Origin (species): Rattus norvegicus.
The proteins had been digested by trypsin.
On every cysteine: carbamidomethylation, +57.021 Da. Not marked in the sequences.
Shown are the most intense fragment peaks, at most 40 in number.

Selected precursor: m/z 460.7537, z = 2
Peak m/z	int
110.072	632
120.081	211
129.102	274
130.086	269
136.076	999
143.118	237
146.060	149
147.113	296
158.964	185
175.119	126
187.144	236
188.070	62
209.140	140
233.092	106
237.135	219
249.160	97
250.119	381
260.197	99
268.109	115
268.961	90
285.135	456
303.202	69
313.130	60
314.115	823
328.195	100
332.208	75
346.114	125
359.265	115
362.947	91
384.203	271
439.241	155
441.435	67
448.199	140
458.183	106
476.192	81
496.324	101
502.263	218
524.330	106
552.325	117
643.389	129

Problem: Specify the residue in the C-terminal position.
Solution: Lysine [K].

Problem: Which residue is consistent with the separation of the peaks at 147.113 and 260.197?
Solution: The difference is 113.084, which corresponds to leucine or isoleucine (L/I), residue mass 113.084.

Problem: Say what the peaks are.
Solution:
m/z 147.11: y1
m/z 260.20: y2
m/z 359.27: y3
m/z 496.32: y4
m/z 643.39: y5
m/z 129.10: y1-H2O
m/z 130.09: y1-NH3
m/z 250.12: a2
m/z 384.20: internal FHV
m/z 448.20: internal YFH
m/z 110.07: immonium H
m/z 120.08: immonium F
m/z 136.08: immonium Y

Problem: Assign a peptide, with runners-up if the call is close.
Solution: NYFHVLK 99%

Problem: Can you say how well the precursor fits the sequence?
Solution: Calculated m/z 460.7531 implies an error of +1.4 ppm.

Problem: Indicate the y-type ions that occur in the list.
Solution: y1, y2, y3, y4 and y5.

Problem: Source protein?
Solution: Odorant-binding protein (Obp1f, P08937), residues 102 to 108.